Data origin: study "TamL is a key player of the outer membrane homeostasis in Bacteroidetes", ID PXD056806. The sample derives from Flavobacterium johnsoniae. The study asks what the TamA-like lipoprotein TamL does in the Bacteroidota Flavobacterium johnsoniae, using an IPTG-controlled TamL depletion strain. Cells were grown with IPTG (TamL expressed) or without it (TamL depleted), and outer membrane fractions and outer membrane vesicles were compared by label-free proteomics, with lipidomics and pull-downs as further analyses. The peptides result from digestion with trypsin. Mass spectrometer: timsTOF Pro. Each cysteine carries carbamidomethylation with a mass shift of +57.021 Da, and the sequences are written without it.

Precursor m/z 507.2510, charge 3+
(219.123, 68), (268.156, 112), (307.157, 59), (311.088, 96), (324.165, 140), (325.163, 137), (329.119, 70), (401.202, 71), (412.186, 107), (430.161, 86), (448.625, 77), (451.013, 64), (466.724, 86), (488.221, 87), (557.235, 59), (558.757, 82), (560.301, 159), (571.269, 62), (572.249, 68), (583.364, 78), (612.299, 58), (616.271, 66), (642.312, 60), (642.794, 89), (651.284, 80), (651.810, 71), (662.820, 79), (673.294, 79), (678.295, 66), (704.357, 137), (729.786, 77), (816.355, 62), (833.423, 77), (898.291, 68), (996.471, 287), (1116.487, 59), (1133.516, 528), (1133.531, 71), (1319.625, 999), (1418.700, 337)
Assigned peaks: y5 (560.301), y7 (704.357), y9 (996.471), y10 (1133.516), y12 (1319.625), y13 (1418.700), y10-17 (1116.487), y10-17^2 (558.757), y12-17^2 (651.810), int. SVH (324.165)
Proposed sequence: TVSVHYEGSLENGK, probability 90%
Backbone bonds with an ion: 6 of 13
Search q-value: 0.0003
Residues the ladder does not order: S3-V4, Y6-E7, G8-S9, L10-K14